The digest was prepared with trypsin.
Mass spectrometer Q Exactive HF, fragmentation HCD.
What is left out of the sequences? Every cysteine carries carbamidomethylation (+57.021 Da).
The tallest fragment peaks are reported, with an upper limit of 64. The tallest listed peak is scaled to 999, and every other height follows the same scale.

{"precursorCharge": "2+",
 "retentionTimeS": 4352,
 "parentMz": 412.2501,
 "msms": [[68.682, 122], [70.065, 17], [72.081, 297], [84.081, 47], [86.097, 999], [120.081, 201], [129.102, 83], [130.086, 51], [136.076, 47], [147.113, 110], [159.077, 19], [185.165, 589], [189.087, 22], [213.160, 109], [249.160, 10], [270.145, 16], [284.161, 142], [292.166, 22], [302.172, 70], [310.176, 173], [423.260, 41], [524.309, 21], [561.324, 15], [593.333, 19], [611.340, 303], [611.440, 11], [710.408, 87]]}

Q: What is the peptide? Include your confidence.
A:
1. LVSTLYK (99%)

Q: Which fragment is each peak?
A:
| m/z | ion |
|---|---|
| 86.097 | immonium L/I |
| 185.165 | a2 |
| 611.340 | y5 |
| 72.081 | immonium V |
| 310.176 | y2 |
| 284.161 | internal-STL-H2O |
| 147.113 | y1 |
| 213.160 | b2 |
| 710.408 | y6 |
| 129.102 | y1-H2O |
| 302.172 | internal-STL |
| 130.086 | y1-NH3 |
| 136.076 | immonium Y |
| 84.081 | immonium K-NH3 |
| 423.260 | y3 |
| 292.166 | y2-H2O |
| 189.087 | internal-ST |
| 524.309 | y4 |
| 593.333 | y5-H2O |